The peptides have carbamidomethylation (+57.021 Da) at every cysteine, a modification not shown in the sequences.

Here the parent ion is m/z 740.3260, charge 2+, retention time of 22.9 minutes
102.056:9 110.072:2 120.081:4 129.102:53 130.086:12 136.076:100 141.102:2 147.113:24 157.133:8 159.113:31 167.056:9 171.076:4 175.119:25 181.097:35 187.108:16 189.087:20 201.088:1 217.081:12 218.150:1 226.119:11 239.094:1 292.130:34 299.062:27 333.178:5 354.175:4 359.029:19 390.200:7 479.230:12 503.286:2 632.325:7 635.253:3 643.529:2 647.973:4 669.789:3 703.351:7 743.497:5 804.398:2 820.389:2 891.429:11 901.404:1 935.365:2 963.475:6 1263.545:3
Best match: SEGDEASTAELNEK
Estimated probability: 99%
Error: +0.1 ppm
Share of listed intensity explained: 31%
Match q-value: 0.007
Protein: Uncharacterized protein (LMXM_08_29_1240, E9ALU9)
Taxon: Leishmania mexicana
Fragment matches:
  102.056 imm E
  129.102 y1-H2O
  130.086 y1-NH3
  147.113 y1
  189.087 a2
  217.081 b2
  390.200 y3
  503.286 y4
  632.325 y5
  703.351 y6
  804.398 y7
  891.429 y8
  1263.545 y12

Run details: The sample originates from Leishmania mexicana MHOM/GT/2001/U1103. Calcium shock and shearing, sucrose gradient centrifugation, 1% octylglucoside soluble/insoluble split; SDS-PAGE lanes cut into eight gel slices, TCEP/iodoacetamide, PNGase F deglycosylation, trypsin digestion, C18 desalting; Ultimate 3000 RSLCnano coupled to Q Exactive Orbitrap. The enzyme used for digestion was trypsin. The mass spectrometer was Q Exactive.